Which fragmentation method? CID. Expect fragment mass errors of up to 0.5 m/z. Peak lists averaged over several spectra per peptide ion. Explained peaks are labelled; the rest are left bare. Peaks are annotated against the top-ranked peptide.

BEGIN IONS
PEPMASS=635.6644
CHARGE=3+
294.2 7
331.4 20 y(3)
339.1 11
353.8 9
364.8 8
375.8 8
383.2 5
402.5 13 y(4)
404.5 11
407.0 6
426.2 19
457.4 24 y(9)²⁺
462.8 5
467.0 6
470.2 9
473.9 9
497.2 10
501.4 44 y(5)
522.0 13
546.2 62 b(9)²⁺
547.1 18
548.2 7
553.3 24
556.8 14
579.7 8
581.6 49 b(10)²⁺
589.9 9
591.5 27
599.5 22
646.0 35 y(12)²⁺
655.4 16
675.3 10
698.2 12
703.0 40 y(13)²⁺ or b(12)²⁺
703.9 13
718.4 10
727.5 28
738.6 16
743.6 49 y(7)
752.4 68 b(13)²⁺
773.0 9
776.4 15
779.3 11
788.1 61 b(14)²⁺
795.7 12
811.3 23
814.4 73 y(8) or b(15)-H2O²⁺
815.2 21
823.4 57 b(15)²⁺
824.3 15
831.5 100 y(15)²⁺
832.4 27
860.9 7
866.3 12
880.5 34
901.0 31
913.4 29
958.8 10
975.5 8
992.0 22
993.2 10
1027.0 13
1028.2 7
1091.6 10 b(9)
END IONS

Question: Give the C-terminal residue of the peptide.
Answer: It is lysine (K).

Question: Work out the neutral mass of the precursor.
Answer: It comes to 1903.971 Da, via (m/z − 1.00728) × 3.

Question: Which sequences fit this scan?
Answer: NEPC(cam)NTYIVAEIVAALK
Confidence: confident
Also possible: none found

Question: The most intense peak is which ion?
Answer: The peak at m/z 831.5 is the ion y(15)²⁺, which here means the last 15 residues (PCNTYIVAEIVAALK), charge 2+.